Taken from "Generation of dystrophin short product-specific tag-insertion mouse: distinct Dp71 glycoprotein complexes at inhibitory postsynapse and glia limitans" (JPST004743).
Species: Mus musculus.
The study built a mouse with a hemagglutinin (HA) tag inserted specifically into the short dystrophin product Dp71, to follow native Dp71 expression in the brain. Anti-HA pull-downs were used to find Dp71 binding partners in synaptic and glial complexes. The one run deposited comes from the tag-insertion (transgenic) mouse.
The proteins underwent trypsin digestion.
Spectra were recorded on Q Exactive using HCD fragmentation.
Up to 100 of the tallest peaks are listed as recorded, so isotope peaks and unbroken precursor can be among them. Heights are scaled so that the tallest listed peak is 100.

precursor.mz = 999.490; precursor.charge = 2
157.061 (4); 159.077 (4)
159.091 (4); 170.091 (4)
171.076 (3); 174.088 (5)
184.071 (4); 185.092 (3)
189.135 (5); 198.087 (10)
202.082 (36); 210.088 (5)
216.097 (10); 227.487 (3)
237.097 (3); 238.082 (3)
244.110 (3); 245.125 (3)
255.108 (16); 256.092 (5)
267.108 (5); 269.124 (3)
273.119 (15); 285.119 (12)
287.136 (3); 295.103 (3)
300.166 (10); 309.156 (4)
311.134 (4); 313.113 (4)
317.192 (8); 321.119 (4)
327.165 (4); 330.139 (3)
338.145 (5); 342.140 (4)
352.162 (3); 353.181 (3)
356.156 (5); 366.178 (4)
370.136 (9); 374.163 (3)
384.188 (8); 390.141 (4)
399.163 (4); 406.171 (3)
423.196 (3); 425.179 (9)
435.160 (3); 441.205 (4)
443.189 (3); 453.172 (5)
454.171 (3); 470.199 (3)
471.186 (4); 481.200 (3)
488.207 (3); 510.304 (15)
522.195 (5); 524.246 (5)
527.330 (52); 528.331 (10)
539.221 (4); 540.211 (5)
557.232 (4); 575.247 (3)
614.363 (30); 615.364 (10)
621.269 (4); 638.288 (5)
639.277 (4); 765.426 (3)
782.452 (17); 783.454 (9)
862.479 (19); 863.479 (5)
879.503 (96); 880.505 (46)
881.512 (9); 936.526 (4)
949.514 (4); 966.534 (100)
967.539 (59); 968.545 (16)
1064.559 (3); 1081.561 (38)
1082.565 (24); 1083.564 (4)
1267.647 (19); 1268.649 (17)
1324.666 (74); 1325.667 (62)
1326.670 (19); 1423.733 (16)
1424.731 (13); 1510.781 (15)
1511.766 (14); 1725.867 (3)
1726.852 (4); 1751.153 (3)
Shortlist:
  NSAGGTSVGWDSPPASPLQR[Methyl] [0.90]
PTMs: methylation on R20
Formula: C85H132N26O30
Intensity explained: 83%
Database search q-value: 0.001
Precursor neutral mass: 1996.965 Da
Order not shown by the fragments: N1-S2, G5-T6, P14-A15, P17-L18
Assigned peaks: 966.53 y9, 879.50 y8, 1324.67 y12, 1325.67 y12 13C, 967.54 y9 13C, 527.33 y4, 880.51 y8 13C, 1081.56 y10, 202.08 b2, 614.36 y5, 1082.57 y10 13C, 862.48 y8-NH3, 1267.65 y11, 1326.67 y12 13C2, 1268.65 y11 13C, 782.45 y7, 1423.73 y13, 255.11 b3-H2O, 968.55 y9 13C2, 1510.78 y14, 273.12 b3, 510.30 y4-NH3, 1424.73 y13 13C, 216.10 int SAG, 615.36 y5 13C, 528.33 y4 13C, 300.17 y2-NH3, 198.09 int SAG-H2O, 370.14 b5-NH3, 783.45 y7 13C, 881.51 y8 13C2, 317.19 y2, 863.48 y8-NH3 13C, 189.14 y1, 174.09 a2, 256.09 b3-NH3, 949.51 y9-NH3, 313.11 b4-NH3, 184.07 b2-H2O, 557.23 b7-H2O, 159.08 int SA, 1083.56 y10 13C2, 471.19 b6-NH3, 159.09 imm W, 470.20 b6-H2O, 765.43 y7-NH3, 330.14 b4, 575.25 b7, 488.21 b6, 244.11 int GW, 1725.87 y17, 287.14 int AGGT, 185.09 int SP, 245.13 a3, 353.18 int SPPA